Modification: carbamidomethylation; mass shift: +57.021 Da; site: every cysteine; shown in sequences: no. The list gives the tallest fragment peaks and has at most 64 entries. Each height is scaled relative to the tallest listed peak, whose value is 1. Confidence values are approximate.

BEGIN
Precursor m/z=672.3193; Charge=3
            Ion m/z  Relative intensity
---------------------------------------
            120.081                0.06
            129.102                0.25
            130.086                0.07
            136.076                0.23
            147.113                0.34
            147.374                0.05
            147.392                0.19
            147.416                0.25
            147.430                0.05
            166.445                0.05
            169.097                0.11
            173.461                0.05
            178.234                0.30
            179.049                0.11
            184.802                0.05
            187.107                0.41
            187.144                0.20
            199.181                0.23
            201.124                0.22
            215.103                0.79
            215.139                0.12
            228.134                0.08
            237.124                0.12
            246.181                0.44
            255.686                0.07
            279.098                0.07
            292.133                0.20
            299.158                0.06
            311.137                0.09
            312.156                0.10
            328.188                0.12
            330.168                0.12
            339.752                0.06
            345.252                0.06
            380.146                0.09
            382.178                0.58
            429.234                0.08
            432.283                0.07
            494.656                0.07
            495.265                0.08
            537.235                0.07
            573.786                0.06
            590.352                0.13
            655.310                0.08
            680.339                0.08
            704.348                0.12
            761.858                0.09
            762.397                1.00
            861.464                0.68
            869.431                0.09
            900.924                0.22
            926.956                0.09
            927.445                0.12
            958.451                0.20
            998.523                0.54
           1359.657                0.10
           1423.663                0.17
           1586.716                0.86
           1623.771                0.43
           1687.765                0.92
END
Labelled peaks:
| m/z | ion |
|---|---|
| 147.113 | y1 |
| 246.181 | y2 |
| 345.252 | y3 |
| 432.283 | y4 |
| 590.352 | y6 |
| 762.397 | y8 |
| 861.464 | y9 |
| 998.523 | y10 |
| 1423.663 | y13 |
| 1586.716 | y14 |
| 1687.765 | y15 |
| 900.924 | y16^2+ |
| 958.451 | y17^2+ |
| 215.103 | b2 |
| 328.188 | b3 |
| 429.234 | b4 |
| 129.102 | y1-18 |
| 130.086 | y1-17 |
| 1359.657 | y13-64 |
| 1623.771 | y15-64 |
| 187.107 | a2 |
| 187.144 | int. LT-28 |
| 215.139 | int. LT |
| 279.098 | int. YD |
| 312.156 | int. DLT-18 |
| 330.168 | int. DLT |
| 380.146 | int. TYD |
| 136.076 | Y immonium |
Candidate: VDLTYDYM(ox)HVGDSASVVK (confidence 0.99)
PTMs: oxidation on M8; Calculated monoisotopic mass: 2013.9354 Da; Error: +0.4 ppm; Intensity explained: 69%; Bonds covered: 13 of 17; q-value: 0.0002; Measured neutral mass: 2013.936 Da; Residues whose order the peaks leave open: D6-M8, G11-D12, S13-A14

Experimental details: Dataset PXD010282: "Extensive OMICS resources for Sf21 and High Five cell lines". Organisms in this study: Spodoptera frugiperda and Trichoplusia ni. Recorded for this sample: strain: High Five; material: cells; extract: tryptic peptides, high pH reversed-phase prefractionated; method: MaxQuant Andromeda peak list, HCD FTMS. Digestion enzyme: trypsin. Fragments with a clear isotope pattern were recalculated as singly charged ions.